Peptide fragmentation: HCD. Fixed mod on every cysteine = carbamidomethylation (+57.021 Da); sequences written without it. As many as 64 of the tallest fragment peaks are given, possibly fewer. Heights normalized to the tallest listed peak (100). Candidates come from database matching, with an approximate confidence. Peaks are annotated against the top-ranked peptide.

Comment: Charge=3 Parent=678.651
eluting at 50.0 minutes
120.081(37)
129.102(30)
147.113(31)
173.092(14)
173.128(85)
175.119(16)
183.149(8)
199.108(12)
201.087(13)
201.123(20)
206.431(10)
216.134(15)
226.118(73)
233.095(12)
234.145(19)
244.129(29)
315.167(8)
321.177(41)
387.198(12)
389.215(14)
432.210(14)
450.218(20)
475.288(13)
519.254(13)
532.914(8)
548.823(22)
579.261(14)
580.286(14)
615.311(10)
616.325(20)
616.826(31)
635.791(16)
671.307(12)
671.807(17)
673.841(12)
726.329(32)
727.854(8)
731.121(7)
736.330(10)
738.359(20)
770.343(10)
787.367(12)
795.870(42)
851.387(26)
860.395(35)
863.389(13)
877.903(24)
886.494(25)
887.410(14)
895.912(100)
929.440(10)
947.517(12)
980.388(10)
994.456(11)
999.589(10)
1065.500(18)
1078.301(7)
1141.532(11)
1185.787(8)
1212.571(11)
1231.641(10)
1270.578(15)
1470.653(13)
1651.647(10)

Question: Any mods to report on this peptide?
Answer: Yes. On the peptide: carbamylation on the N-terminus.

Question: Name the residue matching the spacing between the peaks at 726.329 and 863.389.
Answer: Taking the difference yields 137.060, in agreement with histidine (H), residue mass 137.059.

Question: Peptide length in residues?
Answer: It contains 17 residues.

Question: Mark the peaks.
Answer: y15 2+ (895.912), b2-H2O (226.118), y13 2+ (795.870), y3 (321.177), imm(F) (120.081), y14 2+ (860.395), y6 (726.329), y1 (147.113), y1-H2O (129.102), b2 (244.129), y14-H2O 2+ (851.387), y4 (450.218), y10 2+ (616.325), y12 2+ (738.359), y2 (234.145), a2 (216.134), y5 (579.261), y4-H2O (432.210), internal AE-CO (173.092), internal AE (201.087), y7 (863.389), y11 2+ (673.841), y13-NH3 2+ (787.367), y10 (1231.641), b3 (315.167)

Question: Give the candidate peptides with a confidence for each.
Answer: [+43.0058]-SIAEDEDLRVHFEESSK, probability 0.99